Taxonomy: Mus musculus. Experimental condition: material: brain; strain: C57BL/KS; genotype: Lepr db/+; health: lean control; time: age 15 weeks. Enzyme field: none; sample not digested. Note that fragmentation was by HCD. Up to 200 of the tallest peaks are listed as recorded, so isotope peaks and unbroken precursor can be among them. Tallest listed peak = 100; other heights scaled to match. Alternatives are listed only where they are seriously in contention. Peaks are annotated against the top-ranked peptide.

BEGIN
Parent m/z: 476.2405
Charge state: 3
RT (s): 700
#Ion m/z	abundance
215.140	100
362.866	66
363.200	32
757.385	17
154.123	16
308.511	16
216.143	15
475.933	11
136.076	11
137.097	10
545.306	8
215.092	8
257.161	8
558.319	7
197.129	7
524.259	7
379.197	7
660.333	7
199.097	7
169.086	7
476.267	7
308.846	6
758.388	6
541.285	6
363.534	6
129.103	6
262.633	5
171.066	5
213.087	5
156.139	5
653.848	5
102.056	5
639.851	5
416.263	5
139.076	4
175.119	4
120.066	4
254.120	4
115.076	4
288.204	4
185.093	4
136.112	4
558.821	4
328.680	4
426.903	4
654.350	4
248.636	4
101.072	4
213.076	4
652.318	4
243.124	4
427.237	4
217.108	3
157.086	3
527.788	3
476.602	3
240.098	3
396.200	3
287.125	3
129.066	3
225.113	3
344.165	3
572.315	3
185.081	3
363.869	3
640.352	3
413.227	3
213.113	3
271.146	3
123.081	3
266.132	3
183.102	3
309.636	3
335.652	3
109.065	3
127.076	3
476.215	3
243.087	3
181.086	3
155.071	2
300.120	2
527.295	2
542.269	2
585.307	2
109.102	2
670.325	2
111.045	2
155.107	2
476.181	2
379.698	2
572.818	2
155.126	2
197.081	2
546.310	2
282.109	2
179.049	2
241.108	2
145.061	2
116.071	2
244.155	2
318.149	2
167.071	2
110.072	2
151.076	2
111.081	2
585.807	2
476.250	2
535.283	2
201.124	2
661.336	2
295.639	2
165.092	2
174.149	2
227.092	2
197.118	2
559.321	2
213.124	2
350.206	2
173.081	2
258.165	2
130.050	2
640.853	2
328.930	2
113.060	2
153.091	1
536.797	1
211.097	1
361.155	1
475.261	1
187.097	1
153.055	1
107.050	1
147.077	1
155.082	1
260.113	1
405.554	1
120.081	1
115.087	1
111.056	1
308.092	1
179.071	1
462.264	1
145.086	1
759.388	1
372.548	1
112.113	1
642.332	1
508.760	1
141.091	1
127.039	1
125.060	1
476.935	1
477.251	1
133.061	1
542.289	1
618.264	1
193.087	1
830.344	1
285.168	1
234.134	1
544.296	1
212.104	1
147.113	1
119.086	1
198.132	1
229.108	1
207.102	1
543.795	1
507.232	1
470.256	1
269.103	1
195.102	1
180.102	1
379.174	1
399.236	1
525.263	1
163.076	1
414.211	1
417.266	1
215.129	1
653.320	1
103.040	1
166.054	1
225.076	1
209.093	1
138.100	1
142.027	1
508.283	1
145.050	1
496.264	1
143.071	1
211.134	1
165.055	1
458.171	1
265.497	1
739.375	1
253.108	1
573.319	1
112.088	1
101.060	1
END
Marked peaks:
| m/z | ion |
|---|---|
| 175.12 | y1 +R |
| 288.20 | y2 +L |
| 416.26 | y3 +Q |
| 545.31 | y4 +E |
| 660.33 | y5 +D |
| 757.39 | y6 +P |
| 379.20 | y6++ |
| 585.31 | y9++ +RQQ |
| 414.21 | b3 +EQR |
| 542.27 | b4 +Q |
| 670.33 | b5 +Q |
| 399.24 | y3-NH3 |
| 527.30 | y4-H2O |
| 739.38 | y6-H2O |
| 240.10 | b2-H2O |
| 396.20 | b3-H2O |
| 199.10 | b3-NH3++ |
| 524.26 | b4-H2O |
| 262.63 | b4-H2O++ |
| 652.32 | b5-H2O |
| 102.06 | a1 |
| 642.33 | a5 |
| 101.07 | imm(Q) |
| 112.09 | imm(R-NH3) |
| 379.70 | y6++ iso1 |
| 417.27 | y3 iso1 |
| 525.26 | b4-H2O iso1 |
| 546.31 | y4 iso1 |
| 585.81 | y9++ iso1 |
| 653.32 | b5-H2O iso1 |
| 661.34 | y5 iso1 |
| 758.39 | y6 iso1 |
| 759.39 | y6 iso2 |
Shortlist:
1) EQRQQPDEQLR	0.99
Calculated monoisotopic mass: 1425.6961 Da
Precursor mass error: +2.5 ppm
Matched intensity: 16%
Backbone bonds with an ion: 9 of 10
Protein: Heterogeneous nuclear ribonucleoprotein L (Hnrnpl, Q8R081)
Residues: 17-27
Taxon: Mus musculus
Precursor neutral mass: 1425.700 Da
Residues the ladder does not order: E1-Q2